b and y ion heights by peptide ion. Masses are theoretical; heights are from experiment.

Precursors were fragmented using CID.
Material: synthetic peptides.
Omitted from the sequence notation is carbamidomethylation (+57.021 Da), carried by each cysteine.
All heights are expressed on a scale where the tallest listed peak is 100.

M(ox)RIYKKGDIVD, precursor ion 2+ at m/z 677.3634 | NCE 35
m/z: 1206.684 Int.: 0.20 <y10>
m/z: 1121.614 Int.: 0.59 <b9>
m/z: 1050.583 Int.: 2.69 <y9>
m/z: 1008.530 Int.: 3.93 <b8>
m/z: 937.499 Int.: 2.78 <y8>
m/z: 893.503 Int.: 0.59 <b7>
m/z: 836.481 Int.: 7.95 <b6>
m/z: 774.436 Int.: 0.95 <y7>
m/z: 708.386 Int.: 3.49 <b5>
m/z: 610.845 Int.: 100.00 <b10++>
m/z: 603.846 Int.: 1.05 <y10++>
m/z: 580.291 Int.: 12.71 <b4>
m/z: 561.310 Int.: 32.62 <b9++>
m/z: 518.246 Int.: 2.04 <y5>
m/z: 504.768 Int.: 9.59 <b8++>
m/z: 469.253 Int.: 1.69 <y8++>
m/z: 447.255 Int.: 13.65 <b7++>
m/z: 418.744 Int.: 3.26 <b6++>
m/z: 417.228 Int.: 2.04 <b3>
m/z: 354.697 Int.: 0.32 <b5++>
m/z: 346.197 Int.: 2.58 <y3>
m/z: 323.674 Int.: 0.82 <y6++>
m/z: 304.144 Int.: 1.79 <b2>
m/z: 233.113 Int.: 1.07 <y2>

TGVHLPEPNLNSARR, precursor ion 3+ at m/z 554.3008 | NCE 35
m/z: 1153.607 Int.: 0.18 <y10>
m/z: 1058.563 Int.: 0.09 <b10>
m/z: 945.479 Int.: 0.53 <b9>
m/z: 927.512 Int.: 0.50 <y8>
m/z: 831.436 Int.: 2.05 <b8>
m/z: 830.459 Int.: 0.66 <y7>
m/z: 780.424 Int.: 0.81 <y14++>
m/z: 751.913 Int.: 1.90 <y13++>
m/z: 743.892 Int.: 4.43 <b14++>
m/z: 734.383 Int.: 9.65 <b7>
m/z: 716.416 Int.: 0.91 <y6>
m/z: 702.379 Int.: 37.16 <y12++>
m/z: 633.849 Int.: 59.23 <y11++>
m/z: 630.323 Int.: 1.30 <b12++>
m/z: 605.341 Int.: 1.25 <b6>
m/z: 603.332 Int.: 1.57 <y5>
m/z: 577.307 Int.: 100.00 <y10++>
m/z: 529.785 Int.: 1.82 <b10++>
m/z: 528.781 Int.: 3.94 <y9++>
m/z: 508.288 Int.: 36.72 <b5>
m/z: 489.289 Int.: 2.30 <y4>
m/z: 473.243 Int.: 2.53 <b9++>
m/z: 464.260 Int.: 26.88 <y8++>
m/z: 416.222 Int.: 0.45 <b8++>
m/z: 402.257 Int.: 1.03 <y3>
m/z: 395.204 Int.: 11.34 <b4>
m/z: 331.220 Int.: 0.24 <y2>
m/z: 303.174 Int.: 0.50 <b6++>
m/z: 302.170 Int.: 0.34 <y5++>
m/z: 258.145 Int.: 1.36 <b3>
m/z: 245.148 Int.: 0.54 <y4++>
m/z: 198.106 Int.: 0.36 <b4++>
m/z: 175.119 Int.: 1.56 <y1>
m/z: 166.114 Int.: 0.43 <y2++>
m/z: 159.076 Int.: 0.26 <b2>

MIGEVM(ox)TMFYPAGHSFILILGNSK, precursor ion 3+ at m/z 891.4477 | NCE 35
m/z: 1763.948 Int.: 1.12 <y16>
m/z: 1668.722 Int.: 0.62 <b15>
m/z: 1581.690 Int.: 0.29 <b14>
m/z: 1453.816 Int.: 4.79 <y14>
m/z: 1444.631 Int.: 2.16 <b13>
m/z: 1387.609 Int.: 1.02 <b12>
m/z: 1356.763 Int.: 3.04 <y13>
m/z: 1316.572 Int.: 1.40 <b11>
m/z: 1285.726 Int.: 1.87 <y12>
m/z: 1271.148 Int.: 3.99 <y23++>
m/z: 1263.615 Int.: 9.91 <b23++>
m/z: 1228.705 Int.: 4.72 <y11>
m/z: 1219.520 Int.: 8.53 <b10>
m/z: 1214.606 Int.: 100.00 <y22++>
m/z: 1186.095 Int.: 8.09 <y21++>
m/z: 1163.078 Int.: 2.84 <b21++>
m/z: 1134.567 Int.: 7.82 <b20++>
m/z: 1121.574 Int.: 35.91 <y20++>
m/z: 1091.646 Int.: 7.04 <y10>
m/z: 1078.025 Int.: 5.37 <b19++>
m/z: 1072.039 Int.: 52.54 <y19++>
m/z: 1056.456 Int.: 6.03 <b9>
m/z: 1021.483 Int.: 5.29 <b18++>
m/z: 1004.614 Int.: 5.24 <y9>
m/z: 998.522 Int.: 20.29 <y18++>
m/z: 947.998 Int.: 20.64 <y17++>
m/z: 909.388 Int.: 5.01 <b8>
m/z: 908.399 Int.: 2.09 <b16++>
m/z: 882.478 Int.: 45.63 <y16++>
m/z: 857.545 Int.: 7.52 <y8>
m/z: 834.865 Int.: 16.36 <b15++>
m/z: 808.943 Int.: 26.25 <y15++>
m/z: 791.349 Int.: 18.55 <b14++>
m/z: 778.347 Int.: 31.64 <b7>
m/z: 744.461 Int.: 15.01 <y7>
m/z: 727.412 Int.: 29.54 <y14++>
m/z: 678.885 Int.: 5.22 <y13++>
m/z: 677.300 Int.: 6.46 <b6>
m/z: 643.367 Int.: 4.79 <y12++>
m/z: 631.377 Int.: 8.38 <y6>
m/z: 614.856 Int.: 4.73 <y11++>
m/z: 546.327 Int.: 3.77 <y10++>
m/z: 530.264 Int.: 5.69 <b5>
m/z: 518.293 Int.: 5.59 <y5>
m/z: 431.196 Int.: 5.78 <b4>
m/z: 429.276 Int.: 3.45 <y8++>
m/z: 405.209 Int.: 2.85 <y4>
m/z: 348.188 Int.: 2.00 <y3>
m/z: 316.192 Int.: 3.24 <y6++>
m/z: 302.153 Int.: 0.88 <b3>

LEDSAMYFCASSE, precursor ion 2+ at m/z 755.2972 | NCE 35
m/z: 1396.503 Int.: 2.76 <y12>
m/z: 1362.534 Int.: 12.74 <b12>
m/z: 1275.502 Int.: 6.79 <b11>
m/z: 1267.461 Int.: 3.50 <y11>
m/z: 1188.470 Int.: 9.01 <b10>
m/z: 1152.434 Int.: 10.17 <y10>
m/z: 1117.433 Int.: 9.38 <b9>
m/z: 1065.402 Int.: 6.03 <y9>
m/z: 994.365 Int.: 22.43 <y8>
m/z: 957.402 Int.: 45.56 <b8>
m/z: 863.324 Int.: 81.89 <y7>
m/z: 810.334 Int.: 76.01 <b7>
m/z: 700.261 Int.: 100.00 <y6>
m/z: 647.271 Int.: 55.42 <b6>
m/z: 553.192 Int.: 48.48 <y5>
m/z: 516.230 Int.: 14.19 <b5>
m/z: 445.193 Int.: 16.52 <b4>
m/z: 393.162 Int.: 3.76 <y4>
m/z: 358.161 Int.: 3.17 <b3>
m/z: 322.124 Int.: 4.34 <y3>
m/z: 243.134 Int.: 5.08 <b2>
m/z: 235.092 Int.: 3.31 <y2>